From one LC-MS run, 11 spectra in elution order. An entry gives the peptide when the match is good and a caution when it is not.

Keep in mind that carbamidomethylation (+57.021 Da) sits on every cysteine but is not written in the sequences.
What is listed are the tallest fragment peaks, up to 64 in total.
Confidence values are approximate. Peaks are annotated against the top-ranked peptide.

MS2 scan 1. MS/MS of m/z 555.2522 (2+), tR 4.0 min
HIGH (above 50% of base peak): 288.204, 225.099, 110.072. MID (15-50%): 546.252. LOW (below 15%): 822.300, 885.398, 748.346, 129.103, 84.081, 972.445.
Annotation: y2 = 288.20; y6 = 748.35; y7 = 885.40; y8 = 972.45; b2 = 225.10; b7 = 822.30; precursor-H2O 2+ = 546.25; imm(H) = 110.07
Plausible peptides:
1. HSHESQ(deam)DLR 0.95
Theoretical neutral mass: 1108.4897 Da
Cleavages seen: 4 of 8
Protein: Histidine-rich glycoprotein (HRG, P04196)

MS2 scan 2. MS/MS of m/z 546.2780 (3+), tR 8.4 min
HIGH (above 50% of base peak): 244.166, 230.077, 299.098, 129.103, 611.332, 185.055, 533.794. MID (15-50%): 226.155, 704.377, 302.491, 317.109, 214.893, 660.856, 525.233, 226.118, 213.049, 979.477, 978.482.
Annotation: y2 = 244.17; y9 2+ = 611.33; y10 2+ = 660.86; y11 2+ = 704.38; b2 = 230.08; b3 = 317.11; y1-H2O = 129.10; y2-H2O = 226.16; y8-H2O 2+ = 533.79; b2-NH3 = 213.05; b3-H2O = 299.10; int PQ = 226.12
Plausible peptides:
1. DNSVHW(ox)ERPQKPK 0.35
2. another sequence or form 0.65

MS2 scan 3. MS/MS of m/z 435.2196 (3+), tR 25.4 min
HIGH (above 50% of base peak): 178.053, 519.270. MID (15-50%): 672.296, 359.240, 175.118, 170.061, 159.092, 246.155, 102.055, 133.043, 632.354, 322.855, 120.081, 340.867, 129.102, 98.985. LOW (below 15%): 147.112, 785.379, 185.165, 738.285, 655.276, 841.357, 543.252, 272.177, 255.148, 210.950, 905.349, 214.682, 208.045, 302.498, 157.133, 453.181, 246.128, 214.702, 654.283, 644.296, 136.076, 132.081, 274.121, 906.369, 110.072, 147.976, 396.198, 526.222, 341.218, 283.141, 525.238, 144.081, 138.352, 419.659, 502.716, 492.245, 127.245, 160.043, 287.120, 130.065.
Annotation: y1 = 175.12; y2 = 246.16; y3 = 359.24; y4 = 519.27; y5 = 632.35; b4 = 543.25; b5 = 672.30; b6 = 785.38; b3-H2O = 396.20; b4-H2O = 525.24; b4-NH3 = 526.22; b5-H2O = 654.28; a5 = 644.30; imm(E) = 102.06; imm(C(cam)) = 133.04
Plausible peptides:
1. QRQ(deam)EELCLAR 0.55
2. Q(deam)RQEELCLAR 0.45
Protein: Retinol-binding protein 4 (RBP4, P02753)

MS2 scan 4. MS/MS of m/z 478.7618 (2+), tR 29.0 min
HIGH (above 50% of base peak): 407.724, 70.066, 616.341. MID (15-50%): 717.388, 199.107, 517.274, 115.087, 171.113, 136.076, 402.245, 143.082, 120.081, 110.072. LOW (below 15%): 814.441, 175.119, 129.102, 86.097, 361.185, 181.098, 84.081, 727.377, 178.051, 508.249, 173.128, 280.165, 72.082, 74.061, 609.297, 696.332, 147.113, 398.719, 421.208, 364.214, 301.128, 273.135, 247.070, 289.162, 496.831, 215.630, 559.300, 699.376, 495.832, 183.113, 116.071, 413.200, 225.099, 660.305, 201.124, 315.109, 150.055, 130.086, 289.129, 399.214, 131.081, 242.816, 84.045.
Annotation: y1 = 175.12; y2 = 289.16; y3 = 402.25; y4 = 517.27; y5 = 616.34; y6 = 717.39; y7 = 814.44; y7 2+ = 407.72; b2 = 143.08; y6-H2O = 699.38; y7-H2O 2+ = 398.72; y7-NH3 2+ = 399.21; a2 = 115.09; int PT-CO = 171.11; int TV-CO = 173.13; int PT-H2O = 181.10; int TV-H2O = 183.11; int PT = 199.11; int TV = 201.12; int PTVD = 413.20; imm(P) = 70.07; imm(V) = 72.08; imm(T) = 74.06; imm(L/I) = 86.10
Plausible peptides:
1. AAPTVDLNR 0.99
Theoretical neutral mass: 955.5087 Da
Cleavages seen: 7 of 8
Protein: Keratin, type I cuticular Ha1 (KRT31, Q15323)
Specificity: one end was not made by the enzyme

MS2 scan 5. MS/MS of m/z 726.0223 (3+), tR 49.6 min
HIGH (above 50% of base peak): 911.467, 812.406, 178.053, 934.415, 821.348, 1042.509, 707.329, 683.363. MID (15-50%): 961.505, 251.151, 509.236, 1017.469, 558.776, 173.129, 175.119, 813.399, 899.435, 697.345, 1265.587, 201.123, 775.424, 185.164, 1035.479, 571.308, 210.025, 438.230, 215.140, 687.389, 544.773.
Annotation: y1 = 175.12; y6 = 683.36; y7 = 812.41; y8 = 911.47; y9 = 1042.51; b7 = 821.35; b8 = 934.42; b9 = 1035.48; b11 = 1265.59; b9-H2O = 1017.47; b9-H2O 2+ = 509.24; b10-H2O 2+ = 558.78; int TV-CO = 173.13; int TV = 201.12; int TI = 215.14
Plausible peptides:
1. M(ox)RP(ox)STDTITVMVENSHGLR 0.35
2. another sequence or form 0.65

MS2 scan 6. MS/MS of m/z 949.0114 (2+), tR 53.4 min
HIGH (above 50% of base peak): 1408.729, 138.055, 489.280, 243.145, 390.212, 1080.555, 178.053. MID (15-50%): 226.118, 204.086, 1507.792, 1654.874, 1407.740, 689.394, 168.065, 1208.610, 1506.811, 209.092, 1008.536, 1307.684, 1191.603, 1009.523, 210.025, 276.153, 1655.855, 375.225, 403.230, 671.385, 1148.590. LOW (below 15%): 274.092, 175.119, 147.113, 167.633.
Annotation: y1 = 147.11; y2 = 276.15; y3 = 375.23; y9 = 1009.52; y10 = 1080.56; y11 = 1208.61; y12 = 1307.68; y13 = 1408.73; y14 = 1507.79; y15 = 1654.87; b2 = 243.15; b3 = 390.21; b4 = 489.28; b6 = 689.39; y11-NH3 = 1191.60; b2-NH3 = 226.12; b6-H2O = 671.39
Plausible peptides:
1. NKFVTVQATFGTQ(deam)VVEK 0.90
Theoretical neutral mass: 1895.9993 Da
Cleavages seen: 10 of 16
Protein: Complement C3 (C3, P01024)

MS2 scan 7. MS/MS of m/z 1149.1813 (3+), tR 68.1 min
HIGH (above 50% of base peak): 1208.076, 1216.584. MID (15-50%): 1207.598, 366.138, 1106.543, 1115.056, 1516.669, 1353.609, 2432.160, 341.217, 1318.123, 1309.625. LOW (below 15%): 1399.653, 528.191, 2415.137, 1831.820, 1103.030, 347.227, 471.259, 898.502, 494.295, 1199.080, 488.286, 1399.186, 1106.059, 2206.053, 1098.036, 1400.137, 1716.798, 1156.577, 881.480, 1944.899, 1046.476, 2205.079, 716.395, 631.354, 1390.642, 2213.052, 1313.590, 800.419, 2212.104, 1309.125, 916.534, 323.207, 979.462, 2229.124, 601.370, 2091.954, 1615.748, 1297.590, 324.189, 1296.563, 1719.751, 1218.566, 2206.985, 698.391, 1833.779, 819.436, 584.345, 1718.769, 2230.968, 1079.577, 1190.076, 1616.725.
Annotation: y13 = 1615.75; y22 2+ = 1313.59
Plausible peptides:
1. M(ox)FSFSGFDSTNQHTVQTENRFHGSSKHCR 0.30
2. NLPHW(ox)IQQHTAMNDAGNFLIETCDEMVSR picked at isotope +2 0.05
3. another sequence or form 0.65

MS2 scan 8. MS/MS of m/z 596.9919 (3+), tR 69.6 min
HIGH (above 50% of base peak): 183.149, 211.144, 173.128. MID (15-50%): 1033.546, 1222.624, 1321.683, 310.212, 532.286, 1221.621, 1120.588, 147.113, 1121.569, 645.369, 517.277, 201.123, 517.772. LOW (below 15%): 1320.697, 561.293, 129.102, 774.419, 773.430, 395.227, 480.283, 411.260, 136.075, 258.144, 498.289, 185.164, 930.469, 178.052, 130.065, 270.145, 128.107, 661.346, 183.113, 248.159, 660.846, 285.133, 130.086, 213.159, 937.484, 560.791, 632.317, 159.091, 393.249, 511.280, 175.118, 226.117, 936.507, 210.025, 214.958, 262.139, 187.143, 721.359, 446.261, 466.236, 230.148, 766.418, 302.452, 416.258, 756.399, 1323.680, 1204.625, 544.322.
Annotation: y1 = 147.11; y2 = 248.16; y3 = 395.23; y4 = 532.29; y5 = 645.37; y6 = 773.43; y8 = 1033.55; y8 2+ = 517.28; y9 = 1120.59; y9 2+ = 560.79; y10 = 1221.62; y11 = 1320.70; y11 2+ = 660.85; b3 = 258.14; y1-H2O = 129.10; y1-NH3 = 130.09; y6-NH3 = 756.40; a3 = 230.15; int PIV = 310.21; int PIVT = 411.26; int PIVTS = 498.29; imm(Y) = 136.08; y9 2+ M+1 = 561.29; y11 2+ M+1 = 661.35; y10 M+1 = 1222.62
Plausible peptides:
1. SGIPIVTSPYQIHFTK picked at isotope +1 0.30
2. SGIPIVTSPYQ(deam)IHFTK 0.20
3. another sequence or form 0.50

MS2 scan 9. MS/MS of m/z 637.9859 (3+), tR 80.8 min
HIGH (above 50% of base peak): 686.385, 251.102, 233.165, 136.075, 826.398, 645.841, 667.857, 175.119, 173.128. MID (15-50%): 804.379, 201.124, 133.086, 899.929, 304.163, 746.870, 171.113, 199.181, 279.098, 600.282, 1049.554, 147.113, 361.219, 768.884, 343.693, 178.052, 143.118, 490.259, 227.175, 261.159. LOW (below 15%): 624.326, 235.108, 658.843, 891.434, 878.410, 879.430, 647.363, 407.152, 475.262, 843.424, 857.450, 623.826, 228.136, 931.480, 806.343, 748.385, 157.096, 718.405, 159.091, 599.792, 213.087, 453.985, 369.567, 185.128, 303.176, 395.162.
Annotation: y1 = 175.12; y3 = 361.22; y4 = 490.26; y6 = 686.39; y6 2+ = 343.69; y14 2+ = 768.88; y15 2+ = 826.40; y16 2+ = 899.93; b2 = 261.16; a2 = 233.17
Plausible peptides:
1. LFDSDPITVTVPVEVSR with a potassium ion in place of a proton (+37.956 Da) (unlocalised) 0.40
2. another sequence or form 0.60

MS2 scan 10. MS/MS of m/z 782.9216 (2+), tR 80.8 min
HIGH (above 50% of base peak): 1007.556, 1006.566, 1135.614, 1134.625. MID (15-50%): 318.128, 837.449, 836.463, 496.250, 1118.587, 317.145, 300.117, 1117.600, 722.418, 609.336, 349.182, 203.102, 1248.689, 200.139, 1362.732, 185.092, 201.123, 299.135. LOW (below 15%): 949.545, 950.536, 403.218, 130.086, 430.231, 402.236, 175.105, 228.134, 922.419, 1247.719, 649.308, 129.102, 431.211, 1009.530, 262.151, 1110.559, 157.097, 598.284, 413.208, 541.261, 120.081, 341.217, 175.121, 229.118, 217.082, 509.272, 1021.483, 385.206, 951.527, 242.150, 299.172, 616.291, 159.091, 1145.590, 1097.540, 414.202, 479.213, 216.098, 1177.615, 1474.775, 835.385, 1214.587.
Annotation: y1 = 175.12; y2 = 262.15; y3 = 349.18; y4 = 496.25; y5 = 609.34; y6 = 722.42; y7 = 836.46; y8 = 949.55; y9 = 1006.57; y10 = 1135.61; y11 = 1248.69; y12 = 1362.73; b2 = 203.10; b3 = 317.15; b4 = 430.23; b6 = 616.29; y10-H2O = 1117.60; y10-NH3 = 1118.59; b2-H2O = 185.09; b3-H2O = 299.14; b3-NH3 = 300.12; b4-NH3 = 413.21; b5-H2O = 541.26; b6-H2O = 598.28; a2 = 175.11; a4 = 402.24; int NI-CO = 200.14; int TN = 216.10; int NI = 228.13; int INL = 341.22; imm(F) = 120.08
Plausible peptides:
1. TTNIQ(deam)GINLLFSSR 0.95
Theoretical neutral mass: 1563.8257 Da
Cleavages seen: 12 of 13

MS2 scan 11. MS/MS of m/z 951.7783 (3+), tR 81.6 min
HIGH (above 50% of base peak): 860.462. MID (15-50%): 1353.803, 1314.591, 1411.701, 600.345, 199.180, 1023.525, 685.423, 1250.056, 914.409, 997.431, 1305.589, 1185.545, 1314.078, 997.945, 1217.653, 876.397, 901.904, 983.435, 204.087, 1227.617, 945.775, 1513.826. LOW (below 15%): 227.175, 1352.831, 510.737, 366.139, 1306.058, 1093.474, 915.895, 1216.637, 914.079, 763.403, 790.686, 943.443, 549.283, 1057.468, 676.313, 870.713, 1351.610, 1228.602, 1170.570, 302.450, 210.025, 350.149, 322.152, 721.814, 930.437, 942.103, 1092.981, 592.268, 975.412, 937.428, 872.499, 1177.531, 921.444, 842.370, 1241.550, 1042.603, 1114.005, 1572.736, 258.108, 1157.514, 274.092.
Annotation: y5 = 600.35; y6 = 763.40; y7 = 860.46; y8 = 1023.53; y10 = 1227.62; y12 = 1411.70; y17 2+ = 1057.47; y18 2+ = 1092.98; y21 2+ = 1250.06; y22 2+ = 1314.08; y23 3+ = 914.08; b2 = 227.18; y21-NH3 2+ = 1241.55; a2 = 199.18; precursor-H2O 3+ = 945.78; y23 3+ M+1 = 914.41; y18 2+ M+1 = 1093.47; y22 2+ M+1 = 1314.59
Plausible peptides:
1. LLQEGQALEYVCPSGFYPYPVQTR, carrying a calcium ion in place of two protons (+37.947 Da) at an undetermined site 0.40
2. another sequence or form 0.60

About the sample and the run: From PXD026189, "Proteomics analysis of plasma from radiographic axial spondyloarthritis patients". The sample analysed here came from Homo sapiens. Conditions of this sample: material: depleted plasma; time: baseline; treatment: none (pre-treatment); clinical group: axial spondyloarthritis, non-responder. Proteolysis was carried out with trypsin. Instrument of acquisition: Q Exactive HF.